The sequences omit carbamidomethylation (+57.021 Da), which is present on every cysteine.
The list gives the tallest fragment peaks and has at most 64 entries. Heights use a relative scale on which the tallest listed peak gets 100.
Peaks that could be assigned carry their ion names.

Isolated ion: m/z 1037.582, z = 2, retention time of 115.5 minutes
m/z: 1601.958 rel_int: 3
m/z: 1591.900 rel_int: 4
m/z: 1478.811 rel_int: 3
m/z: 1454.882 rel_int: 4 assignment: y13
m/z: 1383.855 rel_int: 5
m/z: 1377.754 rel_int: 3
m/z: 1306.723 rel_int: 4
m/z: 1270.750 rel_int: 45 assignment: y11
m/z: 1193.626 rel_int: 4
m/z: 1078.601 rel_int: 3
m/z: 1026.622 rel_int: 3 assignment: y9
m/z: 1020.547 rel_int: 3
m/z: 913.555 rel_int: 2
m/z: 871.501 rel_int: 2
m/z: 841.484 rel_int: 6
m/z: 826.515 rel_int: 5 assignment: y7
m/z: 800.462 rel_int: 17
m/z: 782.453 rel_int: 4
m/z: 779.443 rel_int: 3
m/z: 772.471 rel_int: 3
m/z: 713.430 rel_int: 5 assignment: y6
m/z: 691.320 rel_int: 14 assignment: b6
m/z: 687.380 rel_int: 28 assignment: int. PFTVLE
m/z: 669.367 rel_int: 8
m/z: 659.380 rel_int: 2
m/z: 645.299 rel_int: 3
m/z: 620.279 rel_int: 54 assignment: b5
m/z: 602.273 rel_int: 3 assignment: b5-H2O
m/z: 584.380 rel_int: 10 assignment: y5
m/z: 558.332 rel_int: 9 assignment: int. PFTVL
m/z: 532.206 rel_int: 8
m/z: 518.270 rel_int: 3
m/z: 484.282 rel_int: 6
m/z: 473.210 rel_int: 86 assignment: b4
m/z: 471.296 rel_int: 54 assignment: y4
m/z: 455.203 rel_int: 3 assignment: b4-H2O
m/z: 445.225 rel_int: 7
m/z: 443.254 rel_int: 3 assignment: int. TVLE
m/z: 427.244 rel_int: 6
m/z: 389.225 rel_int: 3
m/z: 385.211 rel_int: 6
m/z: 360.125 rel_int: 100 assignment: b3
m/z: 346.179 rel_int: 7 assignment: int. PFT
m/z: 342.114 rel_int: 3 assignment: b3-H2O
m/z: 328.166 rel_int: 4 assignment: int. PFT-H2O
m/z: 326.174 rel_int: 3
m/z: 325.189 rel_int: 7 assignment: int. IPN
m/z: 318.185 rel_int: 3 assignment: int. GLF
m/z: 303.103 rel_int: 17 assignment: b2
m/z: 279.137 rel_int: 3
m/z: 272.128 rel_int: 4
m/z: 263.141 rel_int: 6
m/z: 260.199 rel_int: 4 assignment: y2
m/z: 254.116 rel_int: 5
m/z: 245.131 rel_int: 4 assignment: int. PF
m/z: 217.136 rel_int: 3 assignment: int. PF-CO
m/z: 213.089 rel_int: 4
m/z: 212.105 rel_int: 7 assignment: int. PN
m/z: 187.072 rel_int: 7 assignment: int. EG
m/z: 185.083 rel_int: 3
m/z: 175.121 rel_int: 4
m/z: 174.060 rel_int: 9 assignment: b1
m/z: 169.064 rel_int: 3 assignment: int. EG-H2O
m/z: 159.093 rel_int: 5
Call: (+42.01)-MEGLFAIPFTVLEIPNIK (90%)
Formula: C99H156N20O26S

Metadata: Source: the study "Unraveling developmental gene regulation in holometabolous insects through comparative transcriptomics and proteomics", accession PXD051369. The origin of the sample is Bombyx mori. Sample details: material: whole animal; time: egg, freshly laid (white); stage: egg. The digest was prepared with trypsin. The peptide ions were fragmented by HCD; the mass spectrometer was Orbitrap Exploris 480.